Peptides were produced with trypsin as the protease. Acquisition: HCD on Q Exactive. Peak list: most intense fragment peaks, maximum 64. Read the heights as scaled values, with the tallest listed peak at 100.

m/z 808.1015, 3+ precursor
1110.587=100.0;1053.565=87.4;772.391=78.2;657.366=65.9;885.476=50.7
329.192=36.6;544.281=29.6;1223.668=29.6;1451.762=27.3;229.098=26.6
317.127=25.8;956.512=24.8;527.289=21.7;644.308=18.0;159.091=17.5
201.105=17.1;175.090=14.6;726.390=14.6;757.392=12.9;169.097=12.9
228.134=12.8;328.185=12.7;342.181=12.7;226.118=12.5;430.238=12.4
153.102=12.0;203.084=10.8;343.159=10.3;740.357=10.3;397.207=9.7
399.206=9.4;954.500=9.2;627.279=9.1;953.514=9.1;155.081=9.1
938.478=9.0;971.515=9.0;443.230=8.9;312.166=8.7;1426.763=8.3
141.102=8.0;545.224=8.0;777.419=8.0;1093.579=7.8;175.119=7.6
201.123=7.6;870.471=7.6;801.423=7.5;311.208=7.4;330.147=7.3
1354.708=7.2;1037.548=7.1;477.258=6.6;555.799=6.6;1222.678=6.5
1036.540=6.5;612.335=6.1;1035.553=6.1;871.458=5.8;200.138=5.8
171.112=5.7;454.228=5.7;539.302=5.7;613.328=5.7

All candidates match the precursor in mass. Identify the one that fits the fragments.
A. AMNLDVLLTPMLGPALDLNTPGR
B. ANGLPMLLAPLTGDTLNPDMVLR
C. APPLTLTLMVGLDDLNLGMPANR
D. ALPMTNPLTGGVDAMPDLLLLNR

A, sequence AMNLDVLLTPMLGPALDLNTPGR. Looking at matched b and y ions, we get 23 for A, 1 for B, 2 for C and 2 for D.

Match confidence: very high
Identified fragments: internal PA-CO 141.102; internal GP 155.081; internal PA 169.097; internal LG 171.112; a2 175.090; y1 175.119; internal NL-CO 200.138; internal PM-CO 201.105; b2 203.084; internal GPA 226.118; internal NL 228.134; internal PM 229.098; y3-NH3 312.166; b3 317.127; internal LDV 328.185; y3 329.192; internal TPM 330.147; internal PML 342.181; internal NLD 343.159; internal PALD 397.207; internal PMLG 399.206; y4 430.238; internal LTPM 443.230; y10^2 527.289; y5 544.281; y11^2 555.799; y12^2 612.335; b6-NH3 627.279; b6 644.308; y6 657.366; y14^2 726.390; b7-NH3 740.357; b7 757.392; y7 772.391; b8 870.471; y8 885.476; b9-H2O 953.514; b9-NH3 954.500; y9 956.512; b9 971.515; y10-H2O 1035.553; y10-NH3 1036.540; y10-NH3+i 1037.548; y10 1053.565; y11 1110.587; y12 1223.668; y13 1354.708; y14 1451.762